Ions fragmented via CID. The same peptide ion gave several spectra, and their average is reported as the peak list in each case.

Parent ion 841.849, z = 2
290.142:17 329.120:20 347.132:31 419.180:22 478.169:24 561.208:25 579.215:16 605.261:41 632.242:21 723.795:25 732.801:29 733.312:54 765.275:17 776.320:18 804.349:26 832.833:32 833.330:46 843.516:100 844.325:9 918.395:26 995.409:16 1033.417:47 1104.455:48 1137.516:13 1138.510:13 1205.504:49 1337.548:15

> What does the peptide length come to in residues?
Its length is 14 residues.

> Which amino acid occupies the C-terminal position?
Arginine, symbol R.

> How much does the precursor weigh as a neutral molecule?
The expression (m/z − 1.00728) × 2 evaluates to 1681.683 Da.

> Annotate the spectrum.
290.142 y2+; 329.120 b3-H2O+; 347.132 b3+; 419.180 y3+; 478.169 b4+; 561.208 b5-H2O+; 579.215 b5+; 605.261 y4+; 632.242 b6-H2O+; 723.795 y12-H2O++; 732.801 y12++; 733.312 y5+; 765.275 b7+; 776.320 y13++; 804.349 y6+; 832.833 parent-H2O++; 833.330 parent-NH3++; 918.395 y7+; 1033.417 y8+; 1104.455 y9+; 1205.504 y10+

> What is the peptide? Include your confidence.
MSQMTADNAQWEDR
Reliability: 99%
Other possibilities: none found

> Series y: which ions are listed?
y2, y3, y4, y5, y6, y7, y8, y9, y10, y12 and y13.